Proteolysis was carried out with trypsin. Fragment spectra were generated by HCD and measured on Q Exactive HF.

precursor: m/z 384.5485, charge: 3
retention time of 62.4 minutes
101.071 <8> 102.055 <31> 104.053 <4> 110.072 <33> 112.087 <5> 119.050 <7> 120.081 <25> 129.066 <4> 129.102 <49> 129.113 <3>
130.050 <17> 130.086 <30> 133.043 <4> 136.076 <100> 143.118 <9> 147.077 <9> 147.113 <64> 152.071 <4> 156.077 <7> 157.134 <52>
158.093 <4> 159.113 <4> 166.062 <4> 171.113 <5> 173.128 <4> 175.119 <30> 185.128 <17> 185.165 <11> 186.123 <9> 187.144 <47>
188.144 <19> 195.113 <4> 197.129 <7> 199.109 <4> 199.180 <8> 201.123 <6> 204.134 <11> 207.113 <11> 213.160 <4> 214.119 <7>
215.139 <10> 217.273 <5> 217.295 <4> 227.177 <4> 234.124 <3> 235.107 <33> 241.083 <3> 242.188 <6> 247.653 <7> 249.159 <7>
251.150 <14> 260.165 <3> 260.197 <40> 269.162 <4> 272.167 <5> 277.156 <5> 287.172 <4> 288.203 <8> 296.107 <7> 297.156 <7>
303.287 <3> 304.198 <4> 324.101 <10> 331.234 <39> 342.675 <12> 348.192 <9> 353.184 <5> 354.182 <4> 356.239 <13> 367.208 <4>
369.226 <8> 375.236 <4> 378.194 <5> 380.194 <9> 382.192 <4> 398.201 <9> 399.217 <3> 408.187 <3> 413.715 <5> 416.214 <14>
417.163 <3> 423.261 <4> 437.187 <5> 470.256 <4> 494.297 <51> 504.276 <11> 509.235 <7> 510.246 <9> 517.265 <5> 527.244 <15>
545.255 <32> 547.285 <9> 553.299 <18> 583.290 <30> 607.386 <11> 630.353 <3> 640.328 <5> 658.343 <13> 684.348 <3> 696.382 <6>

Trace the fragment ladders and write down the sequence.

For the precursor at m/z 384.5485 in charge state 3+, the neutral mass is 1150.624 Da.

y series read C-terminus first; origin at water plus a proton (19.018):
y1 147.113: +128.095 = K
y2 260.197: +113.084 = L/I
y3 331.234: +71.037 = A
y4 494.297: +163.063 = Y
y5 607.386: +113.089 = L/I
The last y ion falls 544.24 short of MH+, which corresponds to a stretch of undetermined residues

b series, reading in from the N-terminus, initial value a proton (1.007):
b2 186.123: +185.116 = a gap that fits G + K (order open)
b3 287.172: +101.049 = T
b4 416.214: +129.042 = E
b5 545.255: +129.041 = E
b6 658.343: +113.088 = L/I

Partial sequence: (185.116 Da)TEELYALK. I and L are not distinguished.

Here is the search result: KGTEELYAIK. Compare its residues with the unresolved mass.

Gap 185.116 -> KG (185.116)
Peptide mass: 1150.623 Da (calculated).

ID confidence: confident
Ion assignments: 147.113: y(1) | 260.197: y(2) | 331.234: y(3) | 494.297: y(4) | 247.653: y(4)++ | 607.386: y(5) | 304.198: y(5)++ | 186.123: b(2) | 287.172: b(3) | 416.214: b(4) | 545.255: b(5) | 658.343: b(6) | 129.102: y(1)-H2O | 130.086: y(1)-NH3 | 242.188: y(2)-H2O | 269.162: b(3)-H2O | 398.201: b(4)-H2O | 527.244: b(5)-H2O | 640.328: b(6)-H2O | 517.265: a(5) | 348.192: int(LYA) | 417.163: int(GTEE) | 102.055: immonium E | 136.076: immonium Y